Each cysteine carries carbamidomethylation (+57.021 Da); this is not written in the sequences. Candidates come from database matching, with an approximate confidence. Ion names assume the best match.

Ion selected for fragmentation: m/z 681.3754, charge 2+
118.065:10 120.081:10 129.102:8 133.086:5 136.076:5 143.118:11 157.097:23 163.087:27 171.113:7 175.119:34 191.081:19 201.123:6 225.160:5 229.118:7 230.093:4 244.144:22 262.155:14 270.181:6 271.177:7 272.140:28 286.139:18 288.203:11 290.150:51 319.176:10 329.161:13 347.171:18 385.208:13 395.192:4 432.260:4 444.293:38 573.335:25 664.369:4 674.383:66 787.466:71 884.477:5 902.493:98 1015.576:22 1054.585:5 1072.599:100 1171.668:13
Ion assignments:
m/z 129.102: int VG-CO
m/z 143.118: int GL-CO
m/z 157.097: int VG
m/z 163.087: a1
m/z 171.113: int GL
m/z 175.119: y1
m/z 201.123: int LD-CO
m/z 229.118: int LD
m/z 262.155: a2
m/z 270.181: int VGL
m/z 271.177: y2-NH3
m/z 272.140: b2-H2O
m/z 286.139: int GLD
m/z 288.203: y2
m/z 290.150: b2
m/z 319.176: a3
m/z 329.161: b3-H2O
m/z 347.171: b3
m/z 385.208: int VGLD
m/z 444.293: y4
m/z 573.335: y5
m/z 674.383: y6
m/z 787.466: y7
m/z 884.477: y8-H2O
m/z 902.493: y8
m/z 1015.576: y9
m/z 1054.585: y10-H2O
m/z 1072.599: y10
m/z 1171.668: y11
Proposed sequence: W[Trp->Kynurenin]VGLDLTEGVLR, 0.90
PTMs: oxidation to kynurenine on W1; Chemical formula: C61H100N16O19; Theoretical neutral mass: 1360.7351 Da; Backbone bonds with an ion: 10 of 11; Residues whose order the peaks leave open: G9-V10

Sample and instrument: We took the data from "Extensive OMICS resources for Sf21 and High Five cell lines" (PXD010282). The study covers Spodoptera frugiperda and Trichoplusia ni. Digested with trypsin. Fragment peaks have been charge-reduced to 1+ wherever their charge could be determined.